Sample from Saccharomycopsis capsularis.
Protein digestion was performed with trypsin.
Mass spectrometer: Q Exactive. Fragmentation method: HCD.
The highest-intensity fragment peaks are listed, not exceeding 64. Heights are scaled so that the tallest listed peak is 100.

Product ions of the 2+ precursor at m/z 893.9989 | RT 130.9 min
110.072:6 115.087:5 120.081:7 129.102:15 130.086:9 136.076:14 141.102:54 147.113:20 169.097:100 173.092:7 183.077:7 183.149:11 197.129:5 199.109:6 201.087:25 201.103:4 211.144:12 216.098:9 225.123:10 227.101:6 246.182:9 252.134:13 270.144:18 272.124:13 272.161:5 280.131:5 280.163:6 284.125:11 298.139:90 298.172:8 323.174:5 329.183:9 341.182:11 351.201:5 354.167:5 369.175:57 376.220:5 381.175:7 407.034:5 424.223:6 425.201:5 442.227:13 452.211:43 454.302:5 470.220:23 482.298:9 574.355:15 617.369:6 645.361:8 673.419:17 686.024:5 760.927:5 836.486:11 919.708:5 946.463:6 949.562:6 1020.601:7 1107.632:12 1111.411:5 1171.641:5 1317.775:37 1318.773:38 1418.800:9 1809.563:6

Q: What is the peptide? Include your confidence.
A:
1. PAEATPLSALYVSQLVK, high, 99%

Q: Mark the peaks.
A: 147.113 y1, 246.182 y2, 574.355 y5, 673.419 y6, 836.486 y7, 949.562 y8, 1020.601 y9, 1107.632 y10, 1317.775 y12, 1418.800 y13, 169.097 b2, 298.139 b3, 369.175 b4, 470.220 b5, 129.102 y1-H2O, 130.086 y1-NH3, 280.131 b3-H2O, 452.211 b5-H2O, 141.102 a2, 270.144 a3, 341.182 a4, 442.227 a5, 173.092 internal-AT, 183.077 internal-AE-H2O, 183.149 internal-PL-CO, 199.109 internal-TP, 201.087 internal-AE, 211.144 internal-PL, 216.098 internal-SQ, 272.124 internal-AEA, 272.161 internal-LSA, 280.163 internal-PLS-H2O, 298.172 internal-PLS, 329.183 internal-SQL, 376.220 internal-LYV, 482.298 internal-PLSAL, 645.361 internal-PLSALY, 136.076 Y immonium, 1318.773 y12 isotope

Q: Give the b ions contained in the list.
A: b2, b3, b4 and b5.

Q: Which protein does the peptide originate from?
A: Aldehyde dehydrogenase (NAD(P)(+)) (DASC09_052760, A0AAV5QTT3, Saccharomycopsis crataegensis), residues 218 to 234.

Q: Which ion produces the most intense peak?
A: The ion b2 gives the peak at m/z 169.097; it corresponds to the first 2 residues (PA), charge 1+.

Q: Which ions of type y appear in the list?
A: y1, y2, y5, y6, y7, y8, y9, y10, y12 and y13.